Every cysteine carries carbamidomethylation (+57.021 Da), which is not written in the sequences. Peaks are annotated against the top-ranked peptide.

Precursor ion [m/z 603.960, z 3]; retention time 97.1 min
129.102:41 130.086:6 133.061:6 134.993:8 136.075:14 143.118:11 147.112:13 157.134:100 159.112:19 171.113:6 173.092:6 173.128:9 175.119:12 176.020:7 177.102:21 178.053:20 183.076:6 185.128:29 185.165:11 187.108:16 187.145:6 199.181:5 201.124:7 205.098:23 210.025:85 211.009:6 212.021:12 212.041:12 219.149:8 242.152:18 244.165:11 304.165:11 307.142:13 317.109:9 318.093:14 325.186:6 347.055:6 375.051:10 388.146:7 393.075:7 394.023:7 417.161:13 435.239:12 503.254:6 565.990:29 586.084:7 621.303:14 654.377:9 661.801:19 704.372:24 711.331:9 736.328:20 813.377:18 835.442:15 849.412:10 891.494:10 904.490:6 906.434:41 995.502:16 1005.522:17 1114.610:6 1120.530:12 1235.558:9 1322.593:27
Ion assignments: y1 = 147.112 | y2 = 307.142 | y3 = 435.239 | y5 = 621.303 | y6 = 736.328 | y7 = 849.412 | y8 = 906.434 | y9(2+) = 503.254 | y10 = 1120.530 | y11 = 1235.558 | y12 = 1322.593 | y12(2+) = 661.801 | y13(2+) = 711.331 | y15(2+) = 813.377 | b2 = 185.128 | b3 = 242.152 | y1-18 = 129.102 | y1-17 = 130.086 | a2 = 157.134 | GFV internal = 304.165 | SDD internal = 318.093 | VSDD internal = 417.161
Proposed sequence: AIGFVSDDVGLDADKCK
Estimated probability: 99%
Modified residues: only the fixed ones; Monoisotopic mass: 1808.8615 Da; Intensity explained: 46%; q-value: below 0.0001; Observed mass: 1808.858 Da

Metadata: Sample organism: Arabidopsis thaliana. Conditions of this sample: material: seedlings, GFP immunoprecipitate. Peptides were produced with trypsin as the protease. Source instrument: Q Exactive Plus.